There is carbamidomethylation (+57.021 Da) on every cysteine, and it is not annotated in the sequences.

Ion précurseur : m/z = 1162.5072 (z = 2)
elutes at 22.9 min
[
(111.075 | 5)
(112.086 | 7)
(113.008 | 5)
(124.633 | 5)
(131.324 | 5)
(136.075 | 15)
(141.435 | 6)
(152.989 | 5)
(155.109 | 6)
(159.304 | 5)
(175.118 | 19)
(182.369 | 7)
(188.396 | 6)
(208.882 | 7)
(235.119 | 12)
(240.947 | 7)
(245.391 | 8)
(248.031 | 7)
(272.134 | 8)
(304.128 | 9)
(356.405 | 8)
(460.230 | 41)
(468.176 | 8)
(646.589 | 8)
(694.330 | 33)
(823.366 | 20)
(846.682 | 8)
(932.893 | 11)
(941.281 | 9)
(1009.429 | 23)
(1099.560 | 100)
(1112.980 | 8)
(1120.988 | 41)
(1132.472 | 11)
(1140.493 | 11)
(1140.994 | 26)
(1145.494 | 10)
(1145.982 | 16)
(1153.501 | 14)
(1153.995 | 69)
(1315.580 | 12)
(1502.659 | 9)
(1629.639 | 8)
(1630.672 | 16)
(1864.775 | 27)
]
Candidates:
* [Delta:H(2)C(2)]-GGYRPHYNTNEGEEGGYQNR: doubtful
Explained peaks:
- imm. R-17, 112.086
- imm. Y, 136.075
- y(1), 175.118
- int(PH), 235.119
- y(2)-17, 272.134
- b(3), 304.128
- b(4), 460.230
- y(7), 823.366
- y(16)^2, 932.893
- y(9), 1009.429
- y(19)^2, 1120.988
- precursor-18^2, 1153.501
- precursor-17^2, 1153.995
- b(11), 1315.580
- b(14), 1630.672
- y(16), 1864.775

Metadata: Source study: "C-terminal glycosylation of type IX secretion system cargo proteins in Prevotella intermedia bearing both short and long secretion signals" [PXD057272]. Source organism: Prevotella intermedia ATCC 25611 = DSM 20706. Sample conditions: strain: ATCC 25611; medium: brain-heart infusion and tryptic soy broth with hemin, vitamin K and cysteine; time: 24 h growth. Digestion protease: trypsin. Data were collected on Orbitrap Fusion Lumos.